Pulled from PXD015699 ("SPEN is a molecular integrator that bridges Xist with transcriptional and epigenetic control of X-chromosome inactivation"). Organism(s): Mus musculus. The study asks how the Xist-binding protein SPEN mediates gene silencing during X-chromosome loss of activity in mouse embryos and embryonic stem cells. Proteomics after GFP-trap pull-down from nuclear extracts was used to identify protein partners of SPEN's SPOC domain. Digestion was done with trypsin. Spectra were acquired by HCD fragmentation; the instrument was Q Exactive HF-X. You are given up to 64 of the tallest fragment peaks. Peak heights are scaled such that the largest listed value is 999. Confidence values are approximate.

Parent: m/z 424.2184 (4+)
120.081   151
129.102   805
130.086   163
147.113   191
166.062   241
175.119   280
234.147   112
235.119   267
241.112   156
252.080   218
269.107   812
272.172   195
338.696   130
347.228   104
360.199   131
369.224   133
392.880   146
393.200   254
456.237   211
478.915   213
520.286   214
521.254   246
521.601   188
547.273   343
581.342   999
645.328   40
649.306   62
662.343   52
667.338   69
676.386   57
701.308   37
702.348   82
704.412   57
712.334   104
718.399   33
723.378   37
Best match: NQQFHKEREQPPR, very strong
Molecular formula: C72H112N26O22
Share of listed intensity explained: 18%
Backbone bonds with an ion: 6 of 12
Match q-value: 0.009
Protein: Non-POU domain-containing octamer-binding protein (Nono, Q99K48)
Species: Mus musculus
Precursor neutral mass: 1692.844 Da
Fragment assignments: imm F = 120.08, y1 = 175.12, y2 = 272.17, y3 = 369.22, y9+++ = 392.88, y7++ = 456.24, y8++ = 520.29